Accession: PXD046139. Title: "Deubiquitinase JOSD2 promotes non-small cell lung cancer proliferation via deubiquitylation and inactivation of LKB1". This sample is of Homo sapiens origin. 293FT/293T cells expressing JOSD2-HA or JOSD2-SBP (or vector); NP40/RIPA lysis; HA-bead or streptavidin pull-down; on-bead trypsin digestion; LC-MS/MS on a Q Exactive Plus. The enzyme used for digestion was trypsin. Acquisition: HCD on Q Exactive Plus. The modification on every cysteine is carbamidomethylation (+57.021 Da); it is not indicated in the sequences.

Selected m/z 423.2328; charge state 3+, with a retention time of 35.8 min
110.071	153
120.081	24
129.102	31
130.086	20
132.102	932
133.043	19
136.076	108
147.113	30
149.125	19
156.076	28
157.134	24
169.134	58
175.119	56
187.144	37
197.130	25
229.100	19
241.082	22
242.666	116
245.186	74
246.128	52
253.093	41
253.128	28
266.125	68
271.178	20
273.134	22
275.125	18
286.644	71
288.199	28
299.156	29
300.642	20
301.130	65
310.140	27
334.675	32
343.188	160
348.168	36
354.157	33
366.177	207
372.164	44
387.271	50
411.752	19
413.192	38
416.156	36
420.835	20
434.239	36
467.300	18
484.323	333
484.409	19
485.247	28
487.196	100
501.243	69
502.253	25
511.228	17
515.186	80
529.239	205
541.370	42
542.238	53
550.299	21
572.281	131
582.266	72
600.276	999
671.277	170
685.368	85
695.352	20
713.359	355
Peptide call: HQFEELPVLR
Confidence: near certain
Precursor error: +3.5 ppm
Explained intensity: 19%
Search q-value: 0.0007
Source protein: Histone-lysine N-methyltransferase, H3 lysine-36 specific (NSD1, Q96L73)
Protein positions: 390-399
Precursor neutral mass: 1266.677 Da
Peak annotations: imm. H = 110.071 | imm. F = 120.081 | y1 = 175.119 | y4^2+ = 242.666 | b2 = 266.125 | y2-NH3 = 271.178 | y2 = 288.199 | y3 = 387.271 | b3 = 413.192 | y4-NH3 = 467.300 | y4 = 484.323 | b4 = 542.238 | b5 = 671.277